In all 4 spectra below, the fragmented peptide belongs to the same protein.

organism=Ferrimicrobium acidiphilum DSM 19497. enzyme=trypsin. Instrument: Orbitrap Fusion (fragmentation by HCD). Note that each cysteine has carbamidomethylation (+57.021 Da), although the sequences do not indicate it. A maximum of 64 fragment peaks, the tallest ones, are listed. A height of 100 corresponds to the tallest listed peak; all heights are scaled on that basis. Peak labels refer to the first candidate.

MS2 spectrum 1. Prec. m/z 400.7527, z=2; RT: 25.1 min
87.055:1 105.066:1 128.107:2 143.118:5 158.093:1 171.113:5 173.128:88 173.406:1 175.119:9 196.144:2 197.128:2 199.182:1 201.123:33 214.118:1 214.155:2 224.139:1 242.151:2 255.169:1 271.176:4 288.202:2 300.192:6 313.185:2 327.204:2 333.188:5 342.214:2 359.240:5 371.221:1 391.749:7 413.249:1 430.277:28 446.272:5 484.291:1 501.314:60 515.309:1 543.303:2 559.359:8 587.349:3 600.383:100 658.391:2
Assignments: y1 = 175.12, y2 = 288.20, y3 = 359.24, y4 = 430.28, y5 = 501.31, y6 = 600.38, b2 = 201.12, b3 = 300.19, y1-NH3 = 158.09, y2-NH3 = 271.18, y3-NH3 = 342.21, y4-NH3 = 413.25, y5-NH3 = 484.29, a2 = 173.13, prec-H2O^2+ = 391.75, int VA-CO = 143.12, int VA = 171.11, int AAA = 214.12, int VAA = 242.15, int VAAA = 313.19, int AAAL = 327.20
Best match: SIVAAALR
Est. probability: 99%

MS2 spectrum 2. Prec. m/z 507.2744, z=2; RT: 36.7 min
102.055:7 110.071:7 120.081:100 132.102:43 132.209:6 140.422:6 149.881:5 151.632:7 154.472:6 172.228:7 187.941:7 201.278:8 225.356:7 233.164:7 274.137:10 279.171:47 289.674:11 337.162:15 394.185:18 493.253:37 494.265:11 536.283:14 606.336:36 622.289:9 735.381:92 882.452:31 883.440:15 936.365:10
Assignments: y1 = 132.10, y2 = 279.17, b3 = 337.16, b4 = 394.19, b5 = 493.25, b6 = 606.34, b7 = 735.38, b8 = 882.45, imm. E = 102.06, imm. H = 110.07, imm. F = 120.08
Best match: AQHGVLEFL
Est. probability: 99%

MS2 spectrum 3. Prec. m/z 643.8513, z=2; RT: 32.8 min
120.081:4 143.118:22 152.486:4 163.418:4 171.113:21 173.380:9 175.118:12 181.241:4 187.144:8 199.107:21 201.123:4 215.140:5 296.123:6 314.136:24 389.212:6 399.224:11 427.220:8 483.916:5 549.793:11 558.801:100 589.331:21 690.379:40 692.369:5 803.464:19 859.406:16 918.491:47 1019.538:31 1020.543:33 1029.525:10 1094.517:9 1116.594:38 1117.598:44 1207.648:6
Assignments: y1 = 175.12, y3 = 389.21, y5 = 589.33, y6 = 690.38, y7 = 803.46, y8 = 918.49, y9 = 1019.54, y10 = 1116.59, y10^2+ = 558.80, b2 = 171.11, y10-H2O^2+ = 549.79, a2 = 143.12, int LT-CO = 187.14, int PT = 199.11, int SI = 201.12, int LT = 215.14, int PTD-H2O = 296.12, int PTD = 314.14, int PTDL = 427.22, y9 isotope = 1020.54, y10 isotope = 1117.60
Best match: AVPTDLTSIVDR
Est. probability: 99%

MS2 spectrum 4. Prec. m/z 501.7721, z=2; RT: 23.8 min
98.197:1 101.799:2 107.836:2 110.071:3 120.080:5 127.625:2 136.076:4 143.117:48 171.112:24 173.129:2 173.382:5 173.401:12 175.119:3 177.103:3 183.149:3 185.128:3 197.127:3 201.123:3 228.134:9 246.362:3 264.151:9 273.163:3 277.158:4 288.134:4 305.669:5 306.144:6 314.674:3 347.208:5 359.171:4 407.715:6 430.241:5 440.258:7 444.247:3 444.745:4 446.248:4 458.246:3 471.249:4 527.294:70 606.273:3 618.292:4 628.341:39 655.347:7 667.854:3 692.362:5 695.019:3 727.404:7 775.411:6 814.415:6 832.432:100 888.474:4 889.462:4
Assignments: y1 = 175.12, y4 = 430.24, y5 = 527.29, y5^2+ = 264.15, y6 = 628.34, y6^2+ = 314.67, y7 = 775.41, y8 = 832.43, b2 = 171.11, b3 = 228.13, y6-H2O^2+ = 305.67, y8-H2O = 814.42, y8-H2O^2+ = 407.72, a2 = 143.12, int GFT-H2O = 288.13, int GFT = 306.14, imm. F = 120.08
Best match: AVGFTPSAPR
Est. probability: 99%

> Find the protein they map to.
NADH-quinone oxidoreductase (nqo3, A0A0D8FYQ4).

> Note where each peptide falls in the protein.
AQHGVLEFL (88-96), AVPTDLTSIVDR (411-422), AVGFTPSAPR (493-502), SIVAAALR (518-525).

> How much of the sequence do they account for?
That is 39 of 838 residues, so 5%.